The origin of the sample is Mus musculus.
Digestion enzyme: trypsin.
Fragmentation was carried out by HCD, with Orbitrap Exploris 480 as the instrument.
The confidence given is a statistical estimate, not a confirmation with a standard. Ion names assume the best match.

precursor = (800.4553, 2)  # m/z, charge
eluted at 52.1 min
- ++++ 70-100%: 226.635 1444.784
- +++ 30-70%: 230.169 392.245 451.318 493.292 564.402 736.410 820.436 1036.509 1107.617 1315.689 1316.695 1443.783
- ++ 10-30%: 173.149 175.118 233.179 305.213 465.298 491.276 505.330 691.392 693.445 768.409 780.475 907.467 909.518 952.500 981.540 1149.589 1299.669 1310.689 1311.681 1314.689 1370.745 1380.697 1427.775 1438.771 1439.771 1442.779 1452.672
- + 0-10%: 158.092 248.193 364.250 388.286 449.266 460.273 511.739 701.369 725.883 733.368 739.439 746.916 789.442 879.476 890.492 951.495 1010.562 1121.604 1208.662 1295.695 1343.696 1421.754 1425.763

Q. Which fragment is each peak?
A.
mz,ion
451.318,y1
564.402,y2
693.445,y3
780.475,y4
909.518,y5
1010.562,y6
1107.617,y7
1208.662,y8
392.245,b1
493.292,b2
691.392,b4
820.436,b5
907.467,b6
1036.509,b7
1149.589,b8
364.250,a1
465.298,a2
879.476,a6
1121.604,a8
305.213,tag ion

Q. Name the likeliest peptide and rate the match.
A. (tmtpro)-STPTESELK(tmtpro)
Match probability: 0.99

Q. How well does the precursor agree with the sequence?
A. Expected m/z 800.4579; deviation -3.2 ppm.

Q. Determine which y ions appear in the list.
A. y1, y2, y3, y4, y5, y6, y7 and y8.